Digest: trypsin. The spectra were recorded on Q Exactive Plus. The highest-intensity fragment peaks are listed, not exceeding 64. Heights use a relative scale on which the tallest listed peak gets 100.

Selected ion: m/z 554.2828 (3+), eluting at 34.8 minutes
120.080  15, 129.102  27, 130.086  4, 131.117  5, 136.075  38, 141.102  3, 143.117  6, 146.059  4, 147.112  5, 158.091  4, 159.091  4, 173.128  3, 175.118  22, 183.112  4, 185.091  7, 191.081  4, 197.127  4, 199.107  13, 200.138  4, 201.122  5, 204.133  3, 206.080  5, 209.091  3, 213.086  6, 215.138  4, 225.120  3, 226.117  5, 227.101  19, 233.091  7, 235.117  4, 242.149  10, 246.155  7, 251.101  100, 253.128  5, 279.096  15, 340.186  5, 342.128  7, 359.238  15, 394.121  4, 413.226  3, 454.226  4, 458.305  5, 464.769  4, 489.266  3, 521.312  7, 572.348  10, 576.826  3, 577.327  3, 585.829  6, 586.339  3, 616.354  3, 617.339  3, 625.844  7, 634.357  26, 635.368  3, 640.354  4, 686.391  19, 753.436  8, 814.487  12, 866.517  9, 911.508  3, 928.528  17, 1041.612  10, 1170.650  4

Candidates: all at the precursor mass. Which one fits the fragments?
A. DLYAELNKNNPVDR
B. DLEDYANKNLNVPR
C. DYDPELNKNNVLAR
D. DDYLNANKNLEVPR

C fits best.

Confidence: almost certain, 99%
Peak annotations:
a(2) 251.101
Y immonium 136.075
y(11)²⁺ 634.357
y(1) 175.118
PE internal 227.101
y(6) 686.391
y(8) 928.528
b(2) 279.096
y(3) 359.238
PE-CO internal 199.107
y(7) 814.487
y(9) 1041.612
y(5) 572.348
y(9)²⁺ 521.312
DPE internal 342.128
y(2) 246.155
y(11)-NH3²⁺ 625.844
DP-CO internal 185.091
DP internal 213.086
y(10)²⁺ 585.829
PEL internal 340.186
y(4) 458.305
y(8)²⁺ 464.769
y(1)-NH3 158.091
b(3) 394.121
PELN internal 454.226
y(10) 1170.650
y(10)-H2O²⁺ 13C 577.327
y(10)-H2O²⁺ 576.826
y(8)-NH3 911.508
PE-H2O internal 209.091